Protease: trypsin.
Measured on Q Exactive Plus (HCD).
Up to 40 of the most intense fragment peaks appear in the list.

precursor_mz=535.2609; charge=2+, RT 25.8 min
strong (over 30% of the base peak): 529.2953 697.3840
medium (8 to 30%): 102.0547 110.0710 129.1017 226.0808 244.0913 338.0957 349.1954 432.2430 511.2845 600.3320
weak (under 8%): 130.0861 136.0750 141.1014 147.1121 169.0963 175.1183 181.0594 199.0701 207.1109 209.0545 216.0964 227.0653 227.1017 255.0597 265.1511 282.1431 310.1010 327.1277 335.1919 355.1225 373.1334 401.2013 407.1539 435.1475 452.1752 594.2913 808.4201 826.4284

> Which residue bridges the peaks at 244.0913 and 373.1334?
Here the gap is 129.0421, a match for glutamate (E) with its residue mass of 129.0426.

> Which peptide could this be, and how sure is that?
  ENEPAPPSTK [high, 99%]

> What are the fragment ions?
a1 = 102.05; y1-H2O = 129.10; y1-NH3 = 130.09; internal PA-CO = 141.10; y1 = 147.11; internal PA = 169.10; a2 = 216.10; b2-H2O = 226.08; b2-NH3 = 227.07; internal EP = 227.10; b2 = 244.09; y5^2+ = 265.15; internal PPS = 282.14; y3 = 335.19; y7^2+ = 349.20; b3-H2O = 355.12; b3 = 373.13; y4 = 432.24; b4-H2O = 452.18; y5-H2O = 511.28; y5 = 529.30; y6 = 600.33; y7 = 697.38; y8-H2O = 808.42; y8 = 826.43

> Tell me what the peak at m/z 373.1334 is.
That peak, m/z 373.1334, is b3: the first 3 residues (ENE), charge 1+.